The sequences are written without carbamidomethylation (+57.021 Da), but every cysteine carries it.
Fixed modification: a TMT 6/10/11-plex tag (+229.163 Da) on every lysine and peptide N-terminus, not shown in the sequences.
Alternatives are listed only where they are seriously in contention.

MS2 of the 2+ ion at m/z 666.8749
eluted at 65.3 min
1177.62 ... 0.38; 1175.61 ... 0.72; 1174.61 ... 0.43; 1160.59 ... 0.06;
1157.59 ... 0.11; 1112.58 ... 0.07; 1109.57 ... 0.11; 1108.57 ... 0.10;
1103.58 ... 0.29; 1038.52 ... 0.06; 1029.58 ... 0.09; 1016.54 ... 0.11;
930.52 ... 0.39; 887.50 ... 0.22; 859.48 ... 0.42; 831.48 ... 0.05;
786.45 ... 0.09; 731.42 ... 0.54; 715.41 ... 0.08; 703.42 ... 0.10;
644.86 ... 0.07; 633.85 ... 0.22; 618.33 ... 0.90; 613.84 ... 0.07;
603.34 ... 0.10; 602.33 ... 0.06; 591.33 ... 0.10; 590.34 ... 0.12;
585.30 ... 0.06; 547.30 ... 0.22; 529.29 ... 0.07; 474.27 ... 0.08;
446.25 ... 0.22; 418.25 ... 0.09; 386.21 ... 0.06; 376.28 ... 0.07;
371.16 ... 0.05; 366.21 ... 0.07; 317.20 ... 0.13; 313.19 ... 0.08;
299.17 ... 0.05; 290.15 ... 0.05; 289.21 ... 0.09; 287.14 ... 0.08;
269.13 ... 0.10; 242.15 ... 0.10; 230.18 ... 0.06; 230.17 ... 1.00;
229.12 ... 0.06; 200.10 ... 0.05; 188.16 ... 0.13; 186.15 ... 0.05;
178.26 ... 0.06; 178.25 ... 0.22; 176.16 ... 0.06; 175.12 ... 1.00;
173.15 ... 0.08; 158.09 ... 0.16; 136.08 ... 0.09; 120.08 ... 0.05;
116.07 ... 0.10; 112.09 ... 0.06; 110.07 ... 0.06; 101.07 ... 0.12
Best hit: SETAIQAVER - secure, 99%
PTMs: only the fixed ones
Molecular formula: C53[13C]4H98N15[15N]O20
Monoisotopic mass: 1331.7248 Da
Precursor mass error: +7.8 ppm
Matched intensity: 62%
Backbone bonds with an ion: 9 of 9
From protein: Large ribosomal subunit protein bL25 (rplY, B8FW28)
Protein positions: 2-11
Order not shown by the fragments: none
Peak identities:
y1+	175.12
whole tag	230.17
b4+	618.33
b5+	731.42
b6+	859.48
b7+	930.52
b3+	547.30
y8+	887.50
b2+	446.25
y1-NH3+	158.09
b1+	317.20
a4+	590.34
Q immonium	101.07
y9+	1016.54
int. IQ	242.15
a5+	703.42
b8+	1029.58
y7+	786.45
a2+	418.25
a1+	289.21
y4+	474.27
y2-NH3+	287.14
int. AIQ	313.19
y6+	715.41
b3-H2O+	529.29
y5+	602.33
int. VE	229.12
R-NH3 immonium	112.09
y5-NH3+	585.30
y3-NH3+	386.21
int. QA	200.10
a6+	831.48
int. QAV	299.17

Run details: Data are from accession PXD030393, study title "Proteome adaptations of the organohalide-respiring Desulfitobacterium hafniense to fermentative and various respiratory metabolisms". Species of origin: Desulfitobacterium hafniense DCB-2. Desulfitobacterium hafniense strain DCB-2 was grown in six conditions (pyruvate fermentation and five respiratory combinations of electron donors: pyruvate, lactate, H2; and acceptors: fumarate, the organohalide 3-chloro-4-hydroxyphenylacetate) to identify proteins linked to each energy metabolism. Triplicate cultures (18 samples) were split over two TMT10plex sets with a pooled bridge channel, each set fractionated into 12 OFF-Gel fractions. Sample details: strain: DCB-2; material: cells; extract: OFF-Gel peptide fraction; fraction: 01. The peptides result from digestion with trypsin. Spectra were acquired by HCD fragmentation; the instrument was Orbitrap Fusion Lumos.